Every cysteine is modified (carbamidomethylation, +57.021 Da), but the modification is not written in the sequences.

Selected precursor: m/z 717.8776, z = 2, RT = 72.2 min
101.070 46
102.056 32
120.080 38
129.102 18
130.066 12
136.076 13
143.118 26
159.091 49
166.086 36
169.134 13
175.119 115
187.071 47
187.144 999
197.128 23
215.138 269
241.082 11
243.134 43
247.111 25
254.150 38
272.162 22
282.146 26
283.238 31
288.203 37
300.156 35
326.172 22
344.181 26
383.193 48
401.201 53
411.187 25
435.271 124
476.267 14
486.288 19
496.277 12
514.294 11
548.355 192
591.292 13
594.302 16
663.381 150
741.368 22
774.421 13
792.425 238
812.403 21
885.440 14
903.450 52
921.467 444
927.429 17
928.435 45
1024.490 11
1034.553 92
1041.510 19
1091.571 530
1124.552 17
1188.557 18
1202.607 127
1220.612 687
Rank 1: TIEGLEEDIFIR, probability 99%
Mods: none
Molecular formula: C64H103N15O22
Explained intensity: 88%
Bond coverage: 10 of 11
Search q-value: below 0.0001
Protein's organism: Sordaria macrospora
Measured neutral mass: 1433.741 Da
Explained peaks:
a2	187.144
y10	1220.612
y9	1091.571
y7	921.467
b2	215.138
y6	792.425
y4	548.355
y5	663.381
y10-H2O	1202.607
y3	435.271
y1	175.119
y8	1034.553
b4	401.201
y7-H2O	903.450
b4-H2O	383.193
int EG	187.071
int IE	243.134
Imm-F	120.080
y2	288.203
int IEG	300.156
Imm-E	102.056
int IEG-H2O	282.146
b3	344.181
b2-H2O	197.128
b3-H2O	326.172
y6-H2O	774.421
b5-H2O	496.277

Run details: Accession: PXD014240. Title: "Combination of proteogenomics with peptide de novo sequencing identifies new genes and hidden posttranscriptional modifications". The sample originates from Sordaria macrospora. Mycelium ground in liquid nitrogen, buffer extraction, ethanol precipitation, trypsin or GluC digestion; fractionated peptides on Ultimate 3000 nanoLC with Q Exactive HF, or unfractionated on Orbitrap Fusion Lumos for label-free quantification and PRM; PEAKS searches. Sample conditions: strain: R19027 (wild type); genotype: wild type; genome: PRJNA391581; material: mycelium; time: 7 days; medium: BMM liquid medium; method: trypsin digestion, pH 8. The protein sample was treated with trypsin for digestion.